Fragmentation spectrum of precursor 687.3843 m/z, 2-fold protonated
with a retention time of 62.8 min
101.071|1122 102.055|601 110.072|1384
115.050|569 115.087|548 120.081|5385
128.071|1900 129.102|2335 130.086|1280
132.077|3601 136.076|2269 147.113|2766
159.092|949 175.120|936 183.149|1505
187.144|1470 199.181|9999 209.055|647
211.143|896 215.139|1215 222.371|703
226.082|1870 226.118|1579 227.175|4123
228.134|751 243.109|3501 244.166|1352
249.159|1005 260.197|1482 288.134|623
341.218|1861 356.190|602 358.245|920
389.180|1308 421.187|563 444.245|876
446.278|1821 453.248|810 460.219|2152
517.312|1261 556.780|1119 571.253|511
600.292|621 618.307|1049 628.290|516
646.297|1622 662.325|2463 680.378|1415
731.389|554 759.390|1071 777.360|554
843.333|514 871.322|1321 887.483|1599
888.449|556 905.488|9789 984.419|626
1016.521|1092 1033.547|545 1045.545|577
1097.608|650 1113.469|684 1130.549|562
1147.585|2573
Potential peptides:
  LINQPQYAWLK (confidence 99%)
Taxon: Homo sapiens
Assignments:
101.071	Imm-Q
129.102	y1-H2O
130.086	y1-NH3
136.076	Imm-Y
147.113	y1
159.092	Imm-W
199.181	a2
226.118	int. QP
227.175	b2
228.134	int. IN
243.109	int. NQ
260.197	y2
341.218	b3
356.190	int. INQ
389.180	int. PQY
421.187	int. YAW
446.278	y3
453.248	y7^2
460.219	int. PQYA
517.312	y4
646.297	int. PQYAW
680.378	y5
905.488	y7
1016.521	y8-NH3
1033.547	y8
1147.585	y9

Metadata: Taxonomy: Homo sapiens. Sample conditions: material: liver tissue; method: LC-MS/MS, Q Exactive HF. Spectra were acquired by HCD fragmentation.